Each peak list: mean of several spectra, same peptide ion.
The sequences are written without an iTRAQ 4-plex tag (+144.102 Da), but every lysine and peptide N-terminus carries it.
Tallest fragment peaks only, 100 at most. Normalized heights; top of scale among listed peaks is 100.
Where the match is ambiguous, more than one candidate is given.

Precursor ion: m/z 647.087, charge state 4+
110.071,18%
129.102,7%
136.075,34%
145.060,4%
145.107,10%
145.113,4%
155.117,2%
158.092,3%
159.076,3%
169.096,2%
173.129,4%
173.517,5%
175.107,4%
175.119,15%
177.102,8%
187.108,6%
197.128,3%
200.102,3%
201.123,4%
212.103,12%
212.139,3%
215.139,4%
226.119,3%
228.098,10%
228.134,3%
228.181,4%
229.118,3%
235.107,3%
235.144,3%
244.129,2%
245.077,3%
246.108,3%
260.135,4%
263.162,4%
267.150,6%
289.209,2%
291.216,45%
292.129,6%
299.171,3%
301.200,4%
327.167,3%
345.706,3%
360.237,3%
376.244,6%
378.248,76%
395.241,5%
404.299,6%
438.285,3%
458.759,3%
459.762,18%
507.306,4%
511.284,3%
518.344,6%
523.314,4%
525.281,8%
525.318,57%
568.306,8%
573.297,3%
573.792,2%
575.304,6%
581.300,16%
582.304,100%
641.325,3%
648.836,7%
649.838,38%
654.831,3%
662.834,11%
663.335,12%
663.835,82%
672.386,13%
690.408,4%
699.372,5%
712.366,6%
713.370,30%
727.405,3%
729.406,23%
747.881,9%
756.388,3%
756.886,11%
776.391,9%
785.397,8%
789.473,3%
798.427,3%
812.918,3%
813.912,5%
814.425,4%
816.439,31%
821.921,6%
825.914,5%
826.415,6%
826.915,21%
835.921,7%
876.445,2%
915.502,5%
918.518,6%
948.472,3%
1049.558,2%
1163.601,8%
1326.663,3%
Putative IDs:
* DGTKVEMNYVSGTVSGFFSK (prob. 0.99)
Mods: only the fixed ones
Chemical formula: C107[13C]9H181N26[15N]3O35S
Theoretical neutral mass: 2584.3209 Da
Residues whose order the peaks leave open: G2-K4
Ions assigned: y1 291.22, y2 378.25, y3 525.32, y3^2 263.16, y4 672.39, y5 729.41, y6 816.44, y7 915.50, y16^2 948.47, b1 260.14, b4 690.41, b4^2 345.71, b5 789.47, b5^2 395.24, b6 918.52, b6^2 459.76, b7 1049.56, b7^2 525.28, b8 1163.60, b8^2 582.30, b9 1326.66, b9^2 663.84, b10^2 713.37, b11^2 756.89, b12^2 785.40, b13^2 835.92, y2-H2O 360.24, y3-H2O 507.31, y6-H2O 798.43, b8-H2O^2 573.30, b8-NH3^2 573.79, b9-H2O^2 654.83, b11-H2O^2 747.88, b12-H2O^2 776.39, b13-H2O^2 826.92, b14-H2O^2 876.45, internal SG 145.06, internal GT 159.08, internal VS-H2O 169.10, internal TV-CO 173.13, internal VS 187.11, internal TV 201.12, internal VSG-H2O 226.12, internal SGT-H2O 228.10, internal VE 229.12, internal FS 235.11, internal VSG 244.13, internal SGT 246.11, internal SGF 292.13, imm Y 136.08, whole tag 145.11

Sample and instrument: The sample was prepared from Plasmodium falciparum. Precursors were fragmented using HCD.